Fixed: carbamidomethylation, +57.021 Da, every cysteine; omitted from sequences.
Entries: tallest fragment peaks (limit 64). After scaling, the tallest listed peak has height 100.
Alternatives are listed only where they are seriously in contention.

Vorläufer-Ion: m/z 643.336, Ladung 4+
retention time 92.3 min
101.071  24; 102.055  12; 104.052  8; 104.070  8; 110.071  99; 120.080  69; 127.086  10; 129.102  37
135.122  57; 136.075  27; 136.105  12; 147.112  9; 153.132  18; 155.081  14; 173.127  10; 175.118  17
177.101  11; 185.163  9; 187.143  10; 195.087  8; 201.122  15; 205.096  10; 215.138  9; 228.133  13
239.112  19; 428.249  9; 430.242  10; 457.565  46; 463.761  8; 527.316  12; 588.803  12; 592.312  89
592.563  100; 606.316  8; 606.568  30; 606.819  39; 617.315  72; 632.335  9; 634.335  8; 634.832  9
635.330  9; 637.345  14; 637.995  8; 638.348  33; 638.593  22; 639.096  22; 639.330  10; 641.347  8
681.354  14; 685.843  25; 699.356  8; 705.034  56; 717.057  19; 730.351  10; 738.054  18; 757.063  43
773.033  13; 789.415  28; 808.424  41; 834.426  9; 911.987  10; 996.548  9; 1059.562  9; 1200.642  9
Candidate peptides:
1. FGPGVAFRAPSIHGGSGGRGVSVSSAR (0.99)
Mods: none
Monoisotopic mass: 2569.3262 Da
Organism: Homo sapiens
Observed mass: 2569.315 Da
Matched peaks: y1 = 175.12 | y6 = 606.32 | y13(2+) = 588.80 | y14(2+) = 617.32 | y15(2+) = 685.84 | y15(3+) = 457.57 | y18(2+) = 834.43 | y20(3+) = 632.34 | y21(3+) = 681.35 | y22(3+) = 705.03 | y23(3+) = 738.05 | y24(3+) = 757.06 | y25(3+) = 789.42 | y26(3+) = 808.42 | y26(4+) = 606.57 | b2 = 205.10 | b12 = 1200.64 | b12-NH3(2+) = 592.31 | a2 = 177.10 | int. GP-CO = 127.09 | int. GP = 155.08 | int. SI-CO = 173.13 | int. HG = 195.09 | int. SI = 201.12 | int. GVA = 228.13 | Imm-H = 110.07 | Imm-F = 120.08 | y26(4+) 13C = 606.82

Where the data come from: The sample analysed here came from Homo sapiens. Digestion protease: trypsin. The fragments were produced by HCD.